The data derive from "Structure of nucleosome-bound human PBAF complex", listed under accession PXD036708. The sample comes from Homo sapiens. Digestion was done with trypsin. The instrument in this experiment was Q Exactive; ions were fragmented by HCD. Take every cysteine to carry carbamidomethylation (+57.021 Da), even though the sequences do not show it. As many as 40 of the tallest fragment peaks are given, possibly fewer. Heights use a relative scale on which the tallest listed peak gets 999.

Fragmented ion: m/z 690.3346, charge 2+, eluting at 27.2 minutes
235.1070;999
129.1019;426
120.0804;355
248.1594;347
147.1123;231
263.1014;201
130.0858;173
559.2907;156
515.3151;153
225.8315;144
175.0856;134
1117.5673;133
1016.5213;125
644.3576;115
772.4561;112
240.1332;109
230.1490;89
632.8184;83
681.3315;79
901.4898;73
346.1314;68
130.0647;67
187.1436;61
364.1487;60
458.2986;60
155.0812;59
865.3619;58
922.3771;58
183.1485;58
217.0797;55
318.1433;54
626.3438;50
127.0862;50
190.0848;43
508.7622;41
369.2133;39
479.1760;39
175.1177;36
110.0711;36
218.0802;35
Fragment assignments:
147.1123 → y(1)
248.1594 → y(2)
458.2986 → y(4)
515.3151 → y(5)
644.3576 → y(6)
772.4561 → y(7)
901.4898 → y(8)
1016.5213 → y(9)
508.7622 → y(9)^2
1117.5673 → y(10)
559.2907 → y(10)^2
632.8184 → y(11)^2
263.1014 → b(2)
364.1487 → b(3)
479.1760 → b(4)
865.3619 → b(7)
922.3771 → b(8)
129.1019 → y(1)-H2O
130.0858 → y(1)-NH3
230.1490 → y(2)-H2O
626.3438 → y(6)-H2O
235.1070 → a(2)
681.3315 → precursor-H2O^2
127.0862 → internal-GP-CO
155.0812 → internal-GP
217.0797 → internal-TD
369.2133 → internal-GPIT
120.0804 → immonium F
What it could be:
1. DFTDEKEGPITK, 99%
Modified residues: none
Precursor error: -5.1 ppm
Bond coverage: 10 of 11
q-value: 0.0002
Protein match: AT-rich interactive domain-containing protein 2 (ARID2, Q68CP9)
Neutral mass: 1378.655 Da
Order taken from the database: P9-I10